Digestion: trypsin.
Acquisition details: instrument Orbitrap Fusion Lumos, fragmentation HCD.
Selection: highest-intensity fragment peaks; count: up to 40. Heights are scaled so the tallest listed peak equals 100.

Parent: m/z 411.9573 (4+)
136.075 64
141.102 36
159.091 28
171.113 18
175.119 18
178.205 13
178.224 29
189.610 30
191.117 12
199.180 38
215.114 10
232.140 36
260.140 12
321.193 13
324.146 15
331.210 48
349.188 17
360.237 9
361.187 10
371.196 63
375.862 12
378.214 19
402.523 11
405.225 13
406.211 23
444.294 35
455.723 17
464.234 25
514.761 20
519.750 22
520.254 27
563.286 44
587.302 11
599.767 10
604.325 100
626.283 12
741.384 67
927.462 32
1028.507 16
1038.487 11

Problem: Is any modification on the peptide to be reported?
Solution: Yes. Modification entry: a diglycine remnant of ubiquitin on K1 and carbamidomethylation on C8.

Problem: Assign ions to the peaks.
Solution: y1 = 175.12, y2 = 232.14, y3 = 331.21, y4 = 444.29, y5 = 604.33, y6 = 741.38, y6^2+ = 371.20, y7 = 927.46, y7^2+ = 464.23, y8 = 1028.51, y8^2+ = 514.76, y9^2+ = 563.29, y9^3+ = 375.86, b2 = 406.21, b3 = 520.25, y2-NH3 = 215.11, y5-NH3 = 587.30, y7-NH3^2+ = 455.72, a2 = 378.21, int(WH) = 324.15, immonium Y = 136.08, immonium W = 159.09

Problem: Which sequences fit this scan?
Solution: K[GG]YNPTWHC[Carbamidomethyl]IVGR, probability 0.99